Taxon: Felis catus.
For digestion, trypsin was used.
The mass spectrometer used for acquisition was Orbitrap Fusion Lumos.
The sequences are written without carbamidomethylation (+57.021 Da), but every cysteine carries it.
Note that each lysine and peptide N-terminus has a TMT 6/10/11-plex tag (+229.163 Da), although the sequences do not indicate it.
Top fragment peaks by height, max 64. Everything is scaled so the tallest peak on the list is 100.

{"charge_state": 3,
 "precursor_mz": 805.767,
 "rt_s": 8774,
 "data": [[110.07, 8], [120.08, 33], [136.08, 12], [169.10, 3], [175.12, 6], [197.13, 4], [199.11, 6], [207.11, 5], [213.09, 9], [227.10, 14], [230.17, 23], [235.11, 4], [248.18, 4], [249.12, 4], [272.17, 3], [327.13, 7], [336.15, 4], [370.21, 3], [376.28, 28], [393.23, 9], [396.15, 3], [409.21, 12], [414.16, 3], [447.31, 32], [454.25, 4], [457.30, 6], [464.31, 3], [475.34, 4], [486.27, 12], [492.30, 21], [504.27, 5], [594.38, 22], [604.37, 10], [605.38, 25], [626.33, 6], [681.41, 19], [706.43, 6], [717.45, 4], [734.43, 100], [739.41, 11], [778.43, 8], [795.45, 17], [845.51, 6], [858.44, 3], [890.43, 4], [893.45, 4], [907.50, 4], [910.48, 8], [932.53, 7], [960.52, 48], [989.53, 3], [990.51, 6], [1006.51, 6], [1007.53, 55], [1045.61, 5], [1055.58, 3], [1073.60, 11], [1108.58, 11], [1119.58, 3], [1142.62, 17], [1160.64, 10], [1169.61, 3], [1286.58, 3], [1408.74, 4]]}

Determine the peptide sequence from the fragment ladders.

Precursor m/z = 805.767, charge = 3+, neutral mass = 2414.279 Da.

y series (read from the C-terminus; start 19.018, water plus a proton):
y1 376.28: +357.26 = K(+229.16)
y2 447.31: +71.03 = A
y3 594.38: +147.07 = F
y4 681.41: +87.03 = S
y5 795.45: +114.04 = N
y6 910.48: +115.03 = D
y7 1007.53: +97.05 = P
y8 1108.58: +101.05 = T
The last y ion falls 1306.71 short of MH+, which corresponds to a stretch of undetermined residues

Here is the b series, read from the N-terminus and starting from a proton (1.007):
b1 393.23: +392.22 = Y with the terminal +229.16
b2 492.30: +99.07 = V
b3 605.38: +113.08 = L/I
b4 734.43: +129.05 = E
b6 960.52: +226.09 = a gap, perhaps E + P
b7 1073.60: +113.08 = L/I
b8 1160.64: +87.04 = S

Given the precursor mass, the b ion at 1160.64 and the y ion at 1108.58 break bonds that are 147.07 apart: F

These steps get as far as YVLE[226.09]LSFTPDNSFAK, leaving the gaps open. I and L are not distinguished.

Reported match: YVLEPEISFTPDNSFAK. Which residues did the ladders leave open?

- PE: calculated 226.095, observed 226.09
Whole peptide: calculated 2414.278 Da, measured 2414.279.

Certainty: 99%
Matched peaks:
120.08,Imm-F
136.08,Imm-Y
199.11,int TP
207.11,int SF-CO
213.09,int PD
227.10,int EP
230.17,cleaved tag
235.11,int SF
249.12,int FT
327.13,int PDN
336.15,int SFT
376.28,y1
393.23,b1
414.16,int PDNS
447.31,y2
464.31,a2
492.30,b2
504.27,y7 2+
594.38,y3
605.38,b3
681.41,y4
706.43,a4
734.43,b4
778.43,y5-NH3
795.45,y5
893.45,y6-NH3
910.48,y6
932.53,a6
960.52,b6
989.53,y7-H2O
990.51,y7-NH3
1007.53,y7
1045.61,a7
1073.60,b7
1108.58,y8
1142.62,b8-H2O
1160.64,b8